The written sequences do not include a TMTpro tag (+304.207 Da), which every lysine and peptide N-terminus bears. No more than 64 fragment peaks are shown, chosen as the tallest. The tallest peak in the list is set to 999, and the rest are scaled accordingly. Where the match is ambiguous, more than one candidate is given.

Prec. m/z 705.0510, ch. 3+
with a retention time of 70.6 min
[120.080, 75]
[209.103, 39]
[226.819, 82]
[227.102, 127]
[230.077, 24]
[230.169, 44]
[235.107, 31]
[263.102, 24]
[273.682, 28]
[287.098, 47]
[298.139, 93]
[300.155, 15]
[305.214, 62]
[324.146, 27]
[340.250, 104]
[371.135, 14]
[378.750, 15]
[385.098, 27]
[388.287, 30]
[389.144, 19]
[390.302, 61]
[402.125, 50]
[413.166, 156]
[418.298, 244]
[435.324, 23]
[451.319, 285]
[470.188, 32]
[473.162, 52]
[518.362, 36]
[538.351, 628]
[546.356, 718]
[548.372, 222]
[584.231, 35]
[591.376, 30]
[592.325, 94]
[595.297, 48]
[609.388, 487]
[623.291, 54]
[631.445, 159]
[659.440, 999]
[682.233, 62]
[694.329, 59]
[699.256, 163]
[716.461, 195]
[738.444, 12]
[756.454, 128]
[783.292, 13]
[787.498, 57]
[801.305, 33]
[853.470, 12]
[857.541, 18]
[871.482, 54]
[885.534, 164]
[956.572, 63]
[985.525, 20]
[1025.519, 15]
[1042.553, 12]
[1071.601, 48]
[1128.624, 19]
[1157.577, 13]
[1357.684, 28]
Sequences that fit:
- IQIPEADGNDFASK: confident
Elemental formula: C81[13C]14H151N19[15N]4O30; Precursor mass error: -1.7 ppm; Backbone bonds with an ion: 12 of 13; From protein: Putative phosphate regulon protein (Bd2761, Q6MJL4); Measured neutral mass: 2112.131 Da; Stretches of unproven order: P4-E5
Assigned peaks: 120.08 (immonium F); 227.10 (PE internal); 230.08 (ND internal); 235.11 (DF-CO internal); 263.10 (DF internal); 287.10 (DGN internal); 298.14 (PEA internal); 305.21 (cleaved tag); 390.30 (a1); 402.13 (DGND internal); 413.17 (PEAD internal); 418.30 (b1); 451.32 (y1); 470.19 (PEADG internal); 518.36 (a2); 538.35 (y2); 546.36 (b2); 584.23 (PEADGN internal); 591.38 (y3-H2O); 609.39 (y3); 631.45 (a3); 659.44 (b3); 738.44 (y4-H2O); 756.45 (y4); 853.47 (y5-H2O); 857.54 (a5); 871.48 (y5); 885.53 (b5); 956.57 (b6); 985.53 (y6); 1025.52 (y7-NH3); 1042.55 (y7); 1071.60 (b7); 1128.62 (b8); 1157.58 (y8); 1357.68 (b10)

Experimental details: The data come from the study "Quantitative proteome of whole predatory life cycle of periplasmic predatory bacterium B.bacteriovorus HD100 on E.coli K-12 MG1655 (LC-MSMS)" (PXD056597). organism=Bdellovibrio bacteriovorus HD100. Recorded for this sample: strain: HD100 and K-12 MG1655; material: cell pellet; genotype: wild type; medium: Ca/HEPES buffer. Peptides were generated by digestion with trypsin. Instrument = Orbitrap Fusion Lumos.